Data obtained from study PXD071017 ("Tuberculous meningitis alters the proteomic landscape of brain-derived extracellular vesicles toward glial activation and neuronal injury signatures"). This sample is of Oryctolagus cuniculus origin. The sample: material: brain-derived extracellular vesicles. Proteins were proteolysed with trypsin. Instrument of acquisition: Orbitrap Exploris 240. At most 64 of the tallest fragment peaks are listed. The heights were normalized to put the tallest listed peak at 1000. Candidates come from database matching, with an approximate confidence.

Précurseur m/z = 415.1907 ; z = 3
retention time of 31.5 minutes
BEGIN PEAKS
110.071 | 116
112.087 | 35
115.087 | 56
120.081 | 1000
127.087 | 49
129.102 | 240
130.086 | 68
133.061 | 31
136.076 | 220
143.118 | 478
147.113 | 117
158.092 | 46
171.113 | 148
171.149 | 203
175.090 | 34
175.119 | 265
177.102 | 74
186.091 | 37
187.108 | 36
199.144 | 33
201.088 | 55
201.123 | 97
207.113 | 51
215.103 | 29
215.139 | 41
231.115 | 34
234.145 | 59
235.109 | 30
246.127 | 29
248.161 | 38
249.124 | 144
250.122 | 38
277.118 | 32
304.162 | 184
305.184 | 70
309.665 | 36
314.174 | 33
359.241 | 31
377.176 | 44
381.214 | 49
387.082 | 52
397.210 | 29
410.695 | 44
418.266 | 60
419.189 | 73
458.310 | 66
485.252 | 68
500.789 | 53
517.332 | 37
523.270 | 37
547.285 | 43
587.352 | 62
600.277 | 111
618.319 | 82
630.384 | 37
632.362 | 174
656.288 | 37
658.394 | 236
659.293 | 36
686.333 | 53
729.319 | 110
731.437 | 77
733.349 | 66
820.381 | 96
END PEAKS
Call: FEFSDAKDER
Confidence: confident
Lower-ranked matches: nothing close
Molecular formula: C54H78N14O20; Mass error: -1.1 ppm; Matched intensity: 35%; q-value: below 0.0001; Neutral mass: 1242.550 Da
Fragment annotation: y1 175.119, y2 304.162, y3 419.189, y4 547.285, y5 618.319, y5^2 309.665, y6 733.349, y7 820.381, y7^2 410.695, b2 277.118, y1-NH3 158.092, a2 249.124, imm(R-NH3) 112.087, imm(F) 120.081
Probable co-eluting peptide: VVDVIGTK, charge 2, m/z 415.75; its peaks: y1 147.113, b2 199.144, y2 248.161, y3 305.184, b3 314.174, y4 418.266, y5 517.332, y6 632.362, y7 731.437